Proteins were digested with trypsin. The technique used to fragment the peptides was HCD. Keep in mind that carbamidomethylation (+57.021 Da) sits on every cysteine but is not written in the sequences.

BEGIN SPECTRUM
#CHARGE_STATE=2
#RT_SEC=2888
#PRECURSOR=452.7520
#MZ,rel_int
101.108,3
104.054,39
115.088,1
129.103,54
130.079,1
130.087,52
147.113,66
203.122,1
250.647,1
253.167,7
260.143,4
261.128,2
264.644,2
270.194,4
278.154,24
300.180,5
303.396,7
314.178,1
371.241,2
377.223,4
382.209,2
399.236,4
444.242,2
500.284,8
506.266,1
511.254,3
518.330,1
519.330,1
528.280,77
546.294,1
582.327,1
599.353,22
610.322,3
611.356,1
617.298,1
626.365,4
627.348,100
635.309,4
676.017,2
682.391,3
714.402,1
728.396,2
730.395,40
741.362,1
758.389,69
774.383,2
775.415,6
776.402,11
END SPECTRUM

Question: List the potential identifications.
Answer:
- LREEVMK: confident

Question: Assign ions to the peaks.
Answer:
101.108  K immonium
104.054  M immonium
129.103  y1-H2O
130.087  y1-NH3
147.113  y1
253.167  b2-NH3
260.143  y2-H2O
261.128  y2-NH3
264.644  b4++
270.194  b2
278.154  y2
314.178  b5++
371.241  a3
377.223  y3
382.209  b3-NH3
399.236  b3
444.242  precursor-NH3++
500.284  a4
506.266  y4
511.254  b4-NH3
528.280  b4
599.353  a5
610.322  b5-NH3
617.298  y5-H2O
627.348  b5
635.309  y5
730.395  a6
741.362  b6-NH3
758.389  b6
774.383  y6-NH3

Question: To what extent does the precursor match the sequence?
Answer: The expected m/z is 452.7497, making the error +5.1 ppm.